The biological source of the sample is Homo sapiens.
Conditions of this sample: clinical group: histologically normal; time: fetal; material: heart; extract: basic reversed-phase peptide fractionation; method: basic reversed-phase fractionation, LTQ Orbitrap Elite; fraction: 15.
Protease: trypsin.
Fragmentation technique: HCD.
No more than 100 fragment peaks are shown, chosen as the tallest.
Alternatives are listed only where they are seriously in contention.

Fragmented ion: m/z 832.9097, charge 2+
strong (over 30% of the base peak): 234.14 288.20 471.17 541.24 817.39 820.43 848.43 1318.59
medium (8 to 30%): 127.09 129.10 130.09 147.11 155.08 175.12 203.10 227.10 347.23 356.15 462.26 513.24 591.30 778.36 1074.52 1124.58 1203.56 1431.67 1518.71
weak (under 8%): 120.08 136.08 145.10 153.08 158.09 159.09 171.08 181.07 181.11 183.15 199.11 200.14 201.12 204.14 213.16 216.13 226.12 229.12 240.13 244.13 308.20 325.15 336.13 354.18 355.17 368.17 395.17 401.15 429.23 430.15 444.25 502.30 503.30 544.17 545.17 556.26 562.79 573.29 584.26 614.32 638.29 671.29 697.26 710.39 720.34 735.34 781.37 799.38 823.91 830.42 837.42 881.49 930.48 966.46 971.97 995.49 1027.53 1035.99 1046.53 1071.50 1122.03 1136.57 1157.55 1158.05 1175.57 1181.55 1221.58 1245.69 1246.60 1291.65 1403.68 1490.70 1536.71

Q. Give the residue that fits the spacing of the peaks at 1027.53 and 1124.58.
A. Gap of 97.05 observed, consistent with residue mass 97.05 for proline (P).

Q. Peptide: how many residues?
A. Number of residues: 15.

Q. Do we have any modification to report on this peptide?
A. Yes, it carries cyclisation to pyroglutamate on the N-terminus.

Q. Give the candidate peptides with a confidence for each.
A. [Gln->pyro-Glu]-QSRGEPPLPEEDLSK (0.99)

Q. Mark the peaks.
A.
mz,ion
129.10,y1-H2O
130.09,y1-NH3
147.11,y1
171.08,a2
199.11,internal EP-CO
201.12,internal LS
216.13,y2-H2O
227.10,internal EP
229.12,internal DL
234.14,y2
308.20,internal PPL
347.23,y3
355.17,b3
356.15,internal PEE
368.17,b7 2+
395.17,b4-NH3
444.25,y4-H2O
462.26,y4
471.17,internal PEED
513.24,a5
541.24,b5
562.79,y10 2+
573.29,y5-H2O
584.26,internal PEEDL
591.30,y5
638.29,b6
671.29,internal PEEDLS
720.34,y6
735.34,b7
799.38,y7-H2O
817.39,y7
820.43,a8
823.91,precursor-H2O 2+
830.42,b8-H2O
848.43,b8
930.48,y8
1027.53,y9
1046.53,a10
1074.52,b10
1124.58,y10
1175.57,a11
1203.56,b11
1318.59,b12
1403.68,a13
1431.67,b13
1518.71,b14